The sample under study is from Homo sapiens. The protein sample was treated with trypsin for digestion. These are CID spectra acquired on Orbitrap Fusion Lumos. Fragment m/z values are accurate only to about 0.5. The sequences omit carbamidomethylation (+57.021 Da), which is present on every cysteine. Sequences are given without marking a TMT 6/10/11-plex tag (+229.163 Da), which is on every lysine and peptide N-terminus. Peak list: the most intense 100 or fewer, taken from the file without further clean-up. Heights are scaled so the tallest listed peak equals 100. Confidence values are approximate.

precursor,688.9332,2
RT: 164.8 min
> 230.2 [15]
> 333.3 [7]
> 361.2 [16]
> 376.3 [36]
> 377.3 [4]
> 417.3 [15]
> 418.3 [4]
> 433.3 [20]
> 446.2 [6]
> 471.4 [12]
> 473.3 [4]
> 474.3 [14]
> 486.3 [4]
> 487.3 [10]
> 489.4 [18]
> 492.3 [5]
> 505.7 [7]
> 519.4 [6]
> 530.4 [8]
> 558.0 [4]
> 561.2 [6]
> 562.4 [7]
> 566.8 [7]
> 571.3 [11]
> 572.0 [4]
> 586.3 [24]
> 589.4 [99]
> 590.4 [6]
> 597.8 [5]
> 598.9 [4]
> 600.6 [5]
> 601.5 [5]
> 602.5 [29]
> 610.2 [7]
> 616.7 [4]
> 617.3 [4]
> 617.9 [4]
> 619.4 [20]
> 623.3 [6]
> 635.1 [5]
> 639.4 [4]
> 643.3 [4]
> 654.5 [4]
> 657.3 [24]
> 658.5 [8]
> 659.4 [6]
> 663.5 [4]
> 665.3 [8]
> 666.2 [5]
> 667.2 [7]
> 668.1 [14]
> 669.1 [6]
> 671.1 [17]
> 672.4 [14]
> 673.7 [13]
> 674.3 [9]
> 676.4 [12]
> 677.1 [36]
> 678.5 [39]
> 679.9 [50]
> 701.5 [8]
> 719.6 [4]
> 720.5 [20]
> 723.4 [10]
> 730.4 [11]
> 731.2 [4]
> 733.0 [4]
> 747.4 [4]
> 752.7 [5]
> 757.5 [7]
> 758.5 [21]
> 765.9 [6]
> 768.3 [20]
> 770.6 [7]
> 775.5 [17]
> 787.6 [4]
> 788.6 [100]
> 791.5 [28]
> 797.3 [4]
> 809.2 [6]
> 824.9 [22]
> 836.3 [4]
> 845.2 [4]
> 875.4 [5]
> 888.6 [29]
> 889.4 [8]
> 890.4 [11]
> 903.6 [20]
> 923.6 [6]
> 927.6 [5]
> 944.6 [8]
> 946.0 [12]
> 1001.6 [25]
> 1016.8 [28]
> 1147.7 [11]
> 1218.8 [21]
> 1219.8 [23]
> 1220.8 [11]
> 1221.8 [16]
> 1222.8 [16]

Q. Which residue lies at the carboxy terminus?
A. Lysine (K).

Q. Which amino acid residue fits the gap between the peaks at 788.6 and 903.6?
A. The separation is 115.0, consistent with aspartate (D) at residue mass 115.0.

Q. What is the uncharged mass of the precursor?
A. It is 1375.852 Da, since (m/z − 1.00728) × 2 gives that value.

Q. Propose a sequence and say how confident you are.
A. MLDSVLLK
Chance of being right: 0.99

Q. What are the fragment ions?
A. 788.6 y5; 589.4 b3; 679.9 precursor-H2O²⁺; 376.3 y1; 602.5 y3; 888.6 b6; 1016.8 y7; 1001.6 b7; 903.6 y6; 489.4 y2; 775.5 b5; 361.2 b1; 474.3 b2; 471.4 y2-H2O; 676.4 b4; 571.3 b3-H2O; 701.5 y4; 889.4 b6+i; 757.5 b5-H2O; 333.3 a1; 770.6 y5-H2O; 590.4 b3+i; 377.3 y1+i; 747.4 a5

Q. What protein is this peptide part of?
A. Son of sevenless homolog 2 (SOS2, Q07890), residues 551 to 558.

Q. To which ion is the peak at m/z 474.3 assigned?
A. Ion b2 is the peak at m/z 474.3: the first 2 residues (ML), charge 1+.

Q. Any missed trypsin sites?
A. No site was missed.